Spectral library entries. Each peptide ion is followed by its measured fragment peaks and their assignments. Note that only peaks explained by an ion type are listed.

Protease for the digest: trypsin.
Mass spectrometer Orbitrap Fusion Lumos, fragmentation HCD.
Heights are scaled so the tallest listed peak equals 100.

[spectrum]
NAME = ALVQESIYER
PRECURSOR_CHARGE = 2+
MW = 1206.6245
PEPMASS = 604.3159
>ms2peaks
924.4354 : 100 (y_7)
796.3785 : 83 (y_6)
667.3372 : 55 (y_5)
1023.5028 : 55 (y_8)
185.1274 : 45 (b_2)
157.1326 : 42 (a_2)
907.4117 : 28 (y_7-NH3)
467.2225 : 23 (y_3)
453.7171 : 22 (y_7-H2O++)
228.1331 : 16 (internal VQ)
175.1179 : 12 (y_1)
580.3059 : 10 (y_4)
906.4252 : 10 (y_7-H2O)
284.1954 : 9 (b_3)
778.3679 : 7 (y_6-H2O)
304.1602 : 6 (y_2)
258.1072 : 5 (internal QE)
450.1962 : 5 (y_3-NH3)
185.1638 : 4 (internal LV-CO)
357.1750 : 4 (internal VQE)
136.0749 : 2 (Imm-Y)
462.7222 : 2 (y_7++)
213.1586 : 2 (internal LV)
341.2167 : 2 (internal LVQ)
1006.4825 : 2 (y_8-NH3)
287.1336 : 2 (y_2-NH3)
293.1117 : 2 (internal YE)
230.1124 : 2 (internal QE-CO)
240.0967 : 1 (internal QE-H2O)
412.2536 : 1 (b_4)
345.1389 : 1 (internal QES)
1005.4931 : 1 (y_8-H2O)
327.1285 : 1 (internal QES-H2O)
503.7445 : 1 (y_8-NH3++)
541.2946 : 1 (b_5)
649.3260 : 1 (y_5-H2O)
650.3136 : 1 (y_5-NH3)
Probability: 99%

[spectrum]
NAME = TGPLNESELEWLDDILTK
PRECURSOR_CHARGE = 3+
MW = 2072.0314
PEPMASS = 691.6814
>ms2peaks
704.3784 : 100 (y_6)
817.4611 : 82 (y_7)
159.0906 : 72 (Imm-W)
1003.5385 : 57 (y_8)
248.1591 : 31 (y_2)
199.1792 : 30 (internal IL-CO)
215.1378 : 27 (internal LT)
361.2423 : 24 (y_3)
828.3680 : 23 (b_8)
344.1436 : 23 (internal LDD)
1070.4927 : 21 (b_10)
941.4485 : 20 (b_9)
243.1325 : 20 (internal EL)
810.3586 : 19 (b_8-H2O)
1132.5824 : 18 (y_9)
589.3530 : 18 (y_5)
227.1741 : 17 (internal IL)
1053.4760 : 16 (b_10-NH3)
474.3263 : 16 (y_4)
493.7608 : 13 (y_8-NH3++)
595.2718 : 12 (b_6-NH3)
1052.4779 : 11 (b_10-H2O)
457.2263 : 10 (internal LDDI)
681.3186 : 10 (b_7-H2O)
483.2548 : 10 (b_5)
923.4460 : 9 (b_9-H2O)
1114.5743 : 9 (y_9-H2O)
325.1845 : 8 (internal PLN)
341.2164 : 7 (a_4)
530.2209 : 7 (internal WLDD)
924.4229 : 7 (b_9-NH3)
369.2108 : 6 (b_4)
230.1486 : 6 (y_2-H2O)
612.2939 : 6 (b_6)
670.2994 : 6 (internal PLNESE)
Probability: 99%